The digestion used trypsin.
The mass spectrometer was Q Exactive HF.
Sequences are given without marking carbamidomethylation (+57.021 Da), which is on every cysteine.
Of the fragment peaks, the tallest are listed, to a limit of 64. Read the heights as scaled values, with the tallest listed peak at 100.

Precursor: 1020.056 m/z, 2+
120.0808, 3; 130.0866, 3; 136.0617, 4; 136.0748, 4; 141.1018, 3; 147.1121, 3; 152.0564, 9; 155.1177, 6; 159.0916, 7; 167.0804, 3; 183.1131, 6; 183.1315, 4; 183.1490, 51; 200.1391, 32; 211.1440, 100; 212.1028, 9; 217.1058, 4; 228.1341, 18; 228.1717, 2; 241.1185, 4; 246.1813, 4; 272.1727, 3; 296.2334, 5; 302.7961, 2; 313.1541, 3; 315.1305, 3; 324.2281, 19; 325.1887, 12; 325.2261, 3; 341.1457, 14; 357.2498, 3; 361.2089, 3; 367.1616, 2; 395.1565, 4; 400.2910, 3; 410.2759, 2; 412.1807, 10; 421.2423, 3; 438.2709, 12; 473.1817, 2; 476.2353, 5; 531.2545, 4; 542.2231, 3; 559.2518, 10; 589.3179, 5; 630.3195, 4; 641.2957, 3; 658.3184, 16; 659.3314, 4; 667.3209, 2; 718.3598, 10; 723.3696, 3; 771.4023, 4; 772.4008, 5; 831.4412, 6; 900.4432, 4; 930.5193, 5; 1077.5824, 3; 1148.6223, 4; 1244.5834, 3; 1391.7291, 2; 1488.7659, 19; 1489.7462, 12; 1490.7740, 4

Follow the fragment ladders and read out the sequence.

With m/z 1020.056 and charge 2+, the precursor has a neutral mass of 2038.097 Da.

The y ions, taken from the C-terminus, build up from water plus a proton (19.018):
y1 147.1121: +128.0943 = K
y2 246.1813: +99.0692 = V
y3 361.2089: +115.0276 = D
y4 476.2353: +115.0264 = D
y5 589.3179: +113.0826 = L/I
y6 718.3598: +129.0419 = E
y7 831.4412: +113.0814 = L/I
y8 930.5193: +99.0781 = V
y9 1077.5824: +147.0631 = F
y10 1148.6223: +71.0399 = A
y? 1488.7659: +340.1436 = a gap, not read here
The gap from the last y ion to the whole peptide (MH+) is 550.34, which corresponds to a gap, not read here

b fragments, read from the N-terminus, starting with one proton (1.007):
b2 228.1341: +227.1268 = a mass that would fit A + R, or L/I + N, or Q + V
b3 325.1887: +97.0546 = P
b4 438.2709: +113.0822 = L/I

Between the cleavages of b 438.2709 and y 1488.7659, by the precursor mass: 113.08 = L/I

Sequence with mass gaps: [227.1268 Da]PLL[340.1436 Da]AFVLELDDVK. L is written for L/I.

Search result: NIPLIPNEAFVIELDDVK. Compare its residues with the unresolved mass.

NI weighs 227.127, for the gap of 227.1268.
PNE weighs 340.138, for the gap of 340.1436.
Peptide mass: 2038.099 Da (calculated).

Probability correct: 0.99
Peak labels: 120.0808: imm(F); 130.0866: y1-NH3; 147.1121: y1; 200.1391: a2; 228.1341: b2; 228.1717: y2-H2O; 246.1813: y2; 315.1305: NEA internal; 324.2281: IPL internal; 325.1887: b3; 341.1457: PNE internal; 361.2089: y3; 410.2759: a4; 412.1807: PNEA internal; 421.2423: b4-NH3; 438.2709: b4; 476.2353: y4; 559.2518: PNEAF internal; 589.3179: y5; 630.3195: y11-H2O 2+; 658.3184: PNEAFV internal; 718.3598: y6; 831.4412: y7; 930.5193: y8; 1077.5824: y9; 1148.6223: y10; 1391.7291: y12; 1488.7659: y13